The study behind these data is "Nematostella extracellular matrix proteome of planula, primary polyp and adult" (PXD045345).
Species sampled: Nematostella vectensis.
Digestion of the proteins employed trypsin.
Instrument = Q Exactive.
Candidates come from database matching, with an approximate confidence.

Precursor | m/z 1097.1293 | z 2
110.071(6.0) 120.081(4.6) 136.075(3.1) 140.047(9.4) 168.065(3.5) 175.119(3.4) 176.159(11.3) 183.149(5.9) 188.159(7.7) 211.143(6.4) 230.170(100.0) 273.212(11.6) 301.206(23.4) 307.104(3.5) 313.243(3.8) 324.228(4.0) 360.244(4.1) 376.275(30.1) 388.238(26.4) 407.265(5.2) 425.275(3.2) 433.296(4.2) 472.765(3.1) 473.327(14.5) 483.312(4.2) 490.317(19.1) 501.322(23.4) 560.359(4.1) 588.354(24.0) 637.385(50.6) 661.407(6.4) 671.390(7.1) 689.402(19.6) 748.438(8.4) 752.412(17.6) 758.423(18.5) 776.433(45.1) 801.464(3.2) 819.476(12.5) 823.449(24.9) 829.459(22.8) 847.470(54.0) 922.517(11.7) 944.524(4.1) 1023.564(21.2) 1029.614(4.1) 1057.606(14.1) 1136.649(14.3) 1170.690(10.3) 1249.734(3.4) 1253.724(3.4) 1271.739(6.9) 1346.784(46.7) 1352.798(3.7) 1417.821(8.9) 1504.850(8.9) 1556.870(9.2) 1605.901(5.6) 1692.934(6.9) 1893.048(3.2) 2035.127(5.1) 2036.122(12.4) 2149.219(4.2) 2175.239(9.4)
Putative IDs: {"[TMT6plex]-ASLSTSAPILTVADFNK[TMT6plex]": 0.99}
Modified residues: a TMT 6/10/11-plex tag on the N-terminus and a TMT 6/10/11-plex tag on K17 | Precursor mass error: -0.8 ppm | Backbone bonds with an ion: 16 of 16 | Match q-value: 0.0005 | Source protein: Active breakpoint cluster region-related protein (NEMVEDRAFT_v1g239294, A7RM51) | Protein positions: 68-84 | Organism: Nematostella vectensis | Neutral mass: 2192.244 Da | Stretches of unproven order: none
Matched peaks: y1+ at 376.275 | y2+ at 490.317 | y3+ at 637.385 | y4+ at 752.412 | y5+ at 823.449 | y6+ at 922.517 | y7+ at 1023.564 | y8+ at 1136.649 | y9+ at 1249.734 | y10+ at 1346.784 | y11+ at 1417.821 | y12+ at 1504.850 | y13+ at 1605.901 | y14+ at 1692.934 | y16+ at 1893.048 | b1+ at 301.206 | b2+ at 388.238 | b3+ at 501.322 | b4+ at 588.354 | b5+ at 689.402 | b6+ at 776.433 | b7+ at 847.470 | b8+ at 944.524 | b9+ at 1057.606 | b10+ at 1170.690 | b11+ at 1271.739 | b14+ at 1556.870 | b3-H2O+ at 483.312 | b5-H2O+ at 671.390 | b6-H2O+ at 758.423 | b7-H2O+ at 829.459 | b11-H2O+ at 1253.724 | b12-H2O+ at 1352.798 | a1+ at 273.212 | a2+ at 360.244 | a3+ at 473.327 | a4+ at 560.359 | a5+ at 661.407 | a6+ at 748.438 | a7+ at 819.476 | a9+ at 1029.614 | PI-CO internal at 183.149 | PI internal at 211.143 | PIL internal at 324.228 | PILT internal at 425.275 | imm F at 120.081 | whole tag at 230.170